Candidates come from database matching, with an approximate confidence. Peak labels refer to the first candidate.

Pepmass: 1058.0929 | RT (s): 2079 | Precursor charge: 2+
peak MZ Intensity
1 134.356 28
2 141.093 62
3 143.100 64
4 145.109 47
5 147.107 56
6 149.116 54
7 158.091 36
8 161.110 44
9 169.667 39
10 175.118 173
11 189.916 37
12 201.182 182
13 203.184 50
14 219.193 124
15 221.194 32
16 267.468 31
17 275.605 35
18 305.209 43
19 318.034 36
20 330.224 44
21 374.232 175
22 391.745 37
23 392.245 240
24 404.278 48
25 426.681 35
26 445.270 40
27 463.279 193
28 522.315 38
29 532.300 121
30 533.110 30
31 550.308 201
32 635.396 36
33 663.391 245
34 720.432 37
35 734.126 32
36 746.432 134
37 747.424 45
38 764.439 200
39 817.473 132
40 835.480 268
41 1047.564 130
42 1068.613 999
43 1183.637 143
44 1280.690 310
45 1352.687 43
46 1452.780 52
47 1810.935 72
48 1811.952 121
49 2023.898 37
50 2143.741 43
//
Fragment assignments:
158.091 → y_1-NH3
175.118 → y_1
305.209 → whole tag
392.245 → b_1
445.270 → b_2-H2O
463.279 → b_2
522.315 → a_3
532.300 → b_3-H2O
550.308 → b_3
635.396 → a_4
663.391 → b_4
746.432 → b_5-H2O
764.439 → b_5
817.473 → b_6-H2O
835.480 → b_6
1047.564 → b_8
1068.613 → y_10
1183.637 → y_11
1280.690 → y_12
1452.780 → y_14
1810.935 → b_16-NH3
1811.952 → b_16-NH3 isotope
Top candidate: [+304.2054]-SASLTAPN[+0.9840]GPSQQAVILR (confidence 99%)
Modifications: an iTRAQ 8-plex tag on the N-terminus and deamidation on N8; Elemental formula: C84[13C]7H155N26[15N]O30; Theoretical neutral mass: 2114.1638 Da; Error: +3.5 ppm; Share of listed intensity explained: 72%; Cleavages seen: 9 of 17; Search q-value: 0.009; Measured neutral mass: 2114.171 Da; Order not fixed by the main ion series: G9-L17

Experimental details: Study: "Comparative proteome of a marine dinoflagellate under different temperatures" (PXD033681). Sampled organism(s): Prorocentrum donghaiense. The sample: material: cells; medium: K medium in filtered seawater (30 psu); itraq mix: 19, 22, 25 and 28 °C, two biological replicates each. Digestion: trypsin. Spectra were recorded on Q Exactive using HCD fragmentation.